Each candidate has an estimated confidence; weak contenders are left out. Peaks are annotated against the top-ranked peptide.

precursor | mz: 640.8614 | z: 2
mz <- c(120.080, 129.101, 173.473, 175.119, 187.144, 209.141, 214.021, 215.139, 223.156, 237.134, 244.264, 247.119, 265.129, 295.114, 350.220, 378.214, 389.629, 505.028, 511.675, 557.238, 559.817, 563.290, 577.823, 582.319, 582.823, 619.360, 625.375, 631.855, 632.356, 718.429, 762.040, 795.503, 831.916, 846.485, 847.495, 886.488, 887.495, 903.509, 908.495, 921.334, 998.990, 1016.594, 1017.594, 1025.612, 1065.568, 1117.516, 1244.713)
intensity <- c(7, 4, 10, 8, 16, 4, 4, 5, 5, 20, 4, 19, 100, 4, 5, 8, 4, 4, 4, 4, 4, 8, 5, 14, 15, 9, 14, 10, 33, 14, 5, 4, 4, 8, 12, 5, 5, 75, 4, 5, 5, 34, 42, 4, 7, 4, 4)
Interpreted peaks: 175.12 = y1, 619.36 = y5, 718.43 = y6, 846.49 = y7, 903.51 = y8, 1016.59 = y9, 265.13 = b2, 378.21 = b3, 563.29 = b5, 886.49 = y8-17, 247.12 = b2-18, 237.13 = a2, 350.22 = a3, 631.86 = precursor-18(2+), 1017.59 = y9 isotope
Putative IDs:
1. [Formyl]-VHIGQVIMSIR - 85%
Mods: formylation on the N-terminus
Elemental formula: C56H97N17O15S
Theoretical neutral mass: 1279.7071 Da
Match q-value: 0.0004
Measured neutral mass: 1279.708 Da
Stretches of unproven order: V1-H2, I7-I10

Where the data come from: Material from Mus musculus was analysed. Conditions of this sample: strain: CD-1 IGS. The proteins were cleaved with trypsin. Instrument = Orbitrap Fusion.